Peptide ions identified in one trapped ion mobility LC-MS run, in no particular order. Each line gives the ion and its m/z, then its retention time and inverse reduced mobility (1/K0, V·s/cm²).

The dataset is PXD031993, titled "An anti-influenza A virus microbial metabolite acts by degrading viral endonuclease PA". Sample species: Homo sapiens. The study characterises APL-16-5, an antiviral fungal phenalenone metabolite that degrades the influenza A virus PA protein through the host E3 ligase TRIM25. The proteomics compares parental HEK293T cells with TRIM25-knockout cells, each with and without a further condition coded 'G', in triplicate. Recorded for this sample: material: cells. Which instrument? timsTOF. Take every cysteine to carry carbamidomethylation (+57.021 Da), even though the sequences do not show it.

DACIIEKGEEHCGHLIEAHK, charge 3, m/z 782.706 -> 1/K0 1.032, RT 21.4 min
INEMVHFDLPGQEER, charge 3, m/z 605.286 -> 1/K0 0.810, RT 52.8 min
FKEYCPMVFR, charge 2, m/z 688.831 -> 1/K0 0.997, RT 42.8 min
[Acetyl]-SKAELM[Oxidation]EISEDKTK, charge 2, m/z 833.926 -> 1/K0 1.079, RT 18.9 min
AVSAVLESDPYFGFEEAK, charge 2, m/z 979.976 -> 1/K0 1.182, RT 70.3 min
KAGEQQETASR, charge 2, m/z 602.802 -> 1/K0 0.889, RT 3.4 min
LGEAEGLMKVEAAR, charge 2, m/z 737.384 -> 1/K0 1.036, RT 53.0 min
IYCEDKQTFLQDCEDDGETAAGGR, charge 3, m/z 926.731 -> 1/K0 0.996, RT 35.5 min
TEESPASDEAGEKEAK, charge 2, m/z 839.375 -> 1/K0 1.051, RT 7.4 min
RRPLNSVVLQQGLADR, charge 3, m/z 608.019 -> 1/K0 0.862, RT 30.0 min
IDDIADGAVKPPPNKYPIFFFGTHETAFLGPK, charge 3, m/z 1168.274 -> 1/K0 1.149, RT 74.9 min
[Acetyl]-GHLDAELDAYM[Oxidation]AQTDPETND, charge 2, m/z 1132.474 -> 1/K0 1.214, RT 34.8 min
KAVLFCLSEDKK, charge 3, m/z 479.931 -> 1/K0 0.802, RT 29.3 min
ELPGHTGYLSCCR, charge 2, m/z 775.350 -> 1/K0 1.055, RT 23.5 min
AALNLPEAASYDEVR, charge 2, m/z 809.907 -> 1/K0 1.057, RT 51.8 min
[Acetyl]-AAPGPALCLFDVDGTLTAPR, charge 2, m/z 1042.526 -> 1/K0 1.251, RT 88.8 min
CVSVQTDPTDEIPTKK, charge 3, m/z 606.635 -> 1/K0 0.880, RT 27.6 min
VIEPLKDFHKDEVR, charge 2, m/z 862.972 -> 1/K0 1.113, RT 28.0 min
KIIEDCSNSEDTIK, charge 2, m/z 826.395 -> 1/K0 1.110, RT 12.1 min
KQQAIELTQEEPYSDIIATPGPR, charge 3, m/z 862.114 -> 1/K0 0.999, RT 56.4 min
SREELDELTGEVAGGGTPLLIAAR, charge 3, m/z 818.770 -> 1/K0 0.942, RT 70.5 min
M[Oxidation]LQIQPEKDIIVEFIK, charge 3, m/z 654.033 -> 1/K0 0.886, RT 75.7 min
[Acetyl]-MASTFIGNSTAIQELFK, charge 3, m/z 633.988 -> 1/K0 0.826, RT 76.6 min
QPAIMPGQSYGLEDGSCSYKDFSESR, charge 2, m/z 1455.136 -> 1/K0 1.356, RT 50.8 min
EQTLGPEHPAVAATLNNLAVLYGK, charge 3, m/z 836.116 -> 1/K0 0.972, RT 73.3 min
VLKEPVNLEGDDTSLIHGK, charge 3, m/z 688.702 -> 1/K0 0.989, RT 40.6 min
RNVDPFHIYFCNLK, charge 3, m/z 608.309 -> 1/K0 0.968, RT 59.0 min
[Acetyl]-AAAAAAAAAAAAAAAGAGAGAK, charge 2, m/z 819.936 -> 1/K0 1.180, RT 59.2 min
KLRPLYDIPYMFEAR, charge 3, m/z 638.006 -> 1/K0 0.897, RT 66.4 min
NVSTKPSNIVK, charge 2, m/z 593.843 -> 1/K0 0.930, RT 10.5 min
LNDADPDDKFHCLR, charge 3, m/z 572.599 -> 1/K0 0.891, RT 22.5 min
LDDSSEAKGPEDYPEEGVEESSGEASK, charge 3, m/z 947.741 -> 1/K0 1.035, RT 28.0 min
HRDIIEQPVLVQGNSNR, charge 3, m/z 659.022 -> 1/K0 0.877, RT 29.6 min